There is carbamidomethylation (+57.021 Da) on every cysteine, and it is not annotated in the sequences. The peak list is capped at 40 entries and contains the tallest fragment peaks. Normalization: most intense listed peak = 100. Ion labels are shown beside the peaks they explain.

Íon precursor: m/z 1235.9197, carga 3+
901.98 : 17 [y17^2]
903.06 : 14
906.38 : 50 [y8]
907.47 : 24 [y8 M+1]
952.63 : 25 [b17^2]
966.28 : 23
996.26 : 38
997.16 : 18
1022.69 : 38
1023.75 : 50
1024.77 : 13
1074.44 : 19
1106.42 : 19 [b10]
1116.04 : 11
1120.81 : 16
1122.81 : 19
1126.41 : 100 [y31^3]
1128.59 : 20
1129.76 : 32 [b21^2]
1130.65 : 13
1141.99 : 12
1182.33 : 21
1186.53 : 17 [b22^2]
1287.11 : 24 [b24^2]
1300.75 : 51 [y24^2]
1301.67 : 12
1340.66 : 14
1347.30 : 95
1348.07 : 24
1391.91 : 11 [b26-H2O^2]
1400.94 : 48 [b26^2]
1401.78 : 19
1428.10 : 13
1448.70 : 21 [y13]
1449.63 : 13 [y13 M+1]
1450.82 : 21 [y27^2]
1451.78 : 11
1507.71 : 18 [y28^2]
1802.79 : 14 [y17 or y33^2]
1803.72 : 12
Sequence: TLDPEHLGQN(deam)GVQREEVPAADLSDQVPDTESETK
Assignment confidence: probable, 85%
Lower-ranked matches: another sequence or form (unlikely, 15%)
Modified residues: deamidation on N10 | Monoisotopic mass: 3704.7289 Da | Matched intensity: 49% | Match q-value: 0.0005 | From protein: Complement C3 (C3, A0A9L0RG95) | Measured neutral mass: 3704.737 Da | Stretches of unproven order: T1-D3, P4-H6, G8-N10, G11-V17, P18-D21, S23-D24, Q25-V26, P27-K34

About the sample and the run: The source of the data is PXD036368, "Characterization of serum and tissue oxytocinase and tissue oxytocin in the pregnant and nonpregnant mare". Taxonomy: Equus caballus. Digest: trypsin. Data acquired on Orbitrap Fusion. Fragment m/z values are accurate only to about 0.5.